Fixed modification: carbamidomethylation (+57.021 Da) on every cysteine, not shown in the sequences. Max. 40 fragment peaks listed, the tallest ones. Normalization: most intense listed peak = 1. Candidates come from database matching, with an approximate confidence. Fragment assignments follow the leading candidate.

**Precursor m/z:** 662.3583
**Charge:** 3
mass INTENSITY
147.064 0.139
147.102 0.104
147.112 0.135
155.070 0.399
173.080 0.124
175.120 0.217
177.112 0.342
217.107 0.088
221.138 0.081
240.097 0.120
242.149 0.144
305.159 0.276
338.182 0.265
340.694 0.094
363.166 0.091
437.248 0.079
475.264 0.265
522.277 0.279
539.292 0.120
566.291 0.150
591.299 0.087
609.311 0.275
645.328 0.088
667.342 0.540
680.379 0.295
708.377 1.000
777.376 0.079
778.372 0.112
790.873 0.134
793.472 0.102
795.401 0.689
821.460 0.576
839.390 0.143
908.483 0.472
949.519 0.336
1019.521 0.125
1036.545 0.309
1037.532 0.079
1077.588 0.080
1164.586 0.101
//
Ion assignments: y1 175.120, y2 338.182, y3 437.248, y4 566.291, y5 667.342, y6 795.401, y7 908.483, y8 1036.545, y9 1164.586, b4 522.277, b5 609.311, b5^2 305.159, b6 708.377, b7 821.460, b8 949.519, b8^2 475.264, b9 1077.588, b9^2 539.292, y6-17 778.372, y8-17 1019.521, b5-18 591.299, a6 680.379, a7 793.472, LQ internal 242.149
Proposed peptides:
1. RHLDSVLQQLQTEVYR, probability 99%
Mods: none; Formula: C86H141N27O27; Calculated monoisotopic mass: 1984.0490 Da; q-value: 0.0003; Taxon: Homo sapiens

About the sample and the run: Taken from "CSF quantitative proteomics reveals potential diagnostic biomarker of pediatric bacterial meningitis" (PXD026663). Source species: Homo sapiens. Recorded for this sample: material: cerebrospinal fluid. Protease for the digest: trypsin. Instrument | Q Exactive. Charge deconvolution was applied to those fragments whose charge was readable.